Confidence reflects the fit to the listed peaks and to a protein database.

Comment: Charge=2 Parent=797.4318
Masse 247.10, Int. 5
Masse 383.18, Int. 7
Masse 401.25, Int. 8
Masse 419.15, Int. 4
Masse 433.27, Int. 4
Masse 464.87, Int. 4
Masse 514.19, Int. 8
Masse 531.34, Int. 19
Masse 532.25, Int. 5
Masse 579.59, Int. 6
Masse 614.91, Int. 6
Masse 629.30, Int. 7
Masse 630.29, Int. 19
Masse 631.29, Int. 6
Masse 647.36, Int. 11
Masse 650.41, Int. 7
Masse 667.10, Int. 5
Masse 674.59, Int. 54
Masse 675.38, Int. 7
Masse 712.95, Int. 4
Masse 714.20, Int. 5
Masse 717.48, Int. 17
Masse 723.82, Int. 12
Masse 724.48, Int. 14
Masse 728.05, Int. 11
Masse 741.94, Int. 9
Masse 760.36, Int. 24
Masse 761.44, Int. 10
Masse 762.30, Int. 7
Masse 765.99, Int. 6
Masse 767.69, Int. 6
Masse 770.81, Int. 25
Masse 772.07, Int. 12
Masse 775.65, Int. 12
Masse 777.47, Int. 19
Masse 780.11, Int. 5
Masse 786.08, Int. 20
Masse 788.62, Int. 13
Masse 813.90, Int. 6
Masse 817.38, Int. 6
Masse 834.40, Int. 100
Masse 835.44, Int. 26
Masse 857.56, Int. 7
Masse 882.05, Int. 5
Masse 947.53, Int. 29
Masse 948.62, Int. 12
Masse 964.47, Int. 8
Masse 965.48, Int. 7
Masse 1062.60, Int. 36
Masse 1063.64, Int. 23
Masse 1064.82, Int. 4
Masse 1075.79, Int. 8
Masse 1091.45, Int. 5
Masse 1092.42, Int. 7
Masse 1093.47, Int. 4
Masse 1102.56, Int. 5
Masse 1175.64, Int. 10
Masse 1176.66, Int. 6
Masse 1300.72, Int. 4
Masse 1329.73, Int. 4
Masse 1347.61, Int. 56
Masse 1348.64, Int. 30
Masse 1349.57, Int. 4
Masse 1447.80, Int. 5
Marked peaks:
531.34,y5
777.47,y7 +FV
834.40,y8 +G
947.53,y9 +I
1062.60,y10 +D
1175.64,y11 +L
1347.61,y13 +N[Deamidated]G
674.59,y13(2+)
723.82,y14(2+) +V
247.10,b2 +FV
419.15,b4 +N[Deamidated]G
647.36,b6 +LD
760.36,b7 +I
964.47,b9 +GF
1447.80,b14
1329.73,y13-18
401.25,b4-18
514.19,b5-18
629.30,b6-18
1102.56,b11-18
630.29,b6-17 or y6
788.62,precursor-18(2+)
761.44,b7 iso1
835.44,y8 iso1
948.62,y9 iso1
1063.64,y10 iso1
1176.66,y11 iso1
Potential peptides:
* FVN[Deamidated]GLDIGFVGDIVK [highly likely, 95%]
Modifications: deamidation on N3 | Cleavages seen: 10 of 14 | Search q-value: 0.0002 | Protein match: Acetylglutamate kinase (argB, A0AAC9W4K4) | Protein positions: 143-157 | Neutral mass: 1592.849 Da | Order not fixed by the main ion series: N3-G4, G11-V14

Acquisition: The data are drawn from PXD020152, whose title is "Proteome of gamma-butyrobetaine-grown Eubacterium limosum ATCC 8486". The sample was taken from Eubacterium limosum. Sample details: strain: ATCC 8486; genome: CP019962.1; material: cells; treatment: gamma-butyrobetaine as growth substrate; dose: 50 mM; medium: defined anaerobic low salt medium. Peptides were generated by digestion with trypsin. The mass spectrometer was Orbitrap Fusion. MS2 resolution: low (0.5 m/z tolerance).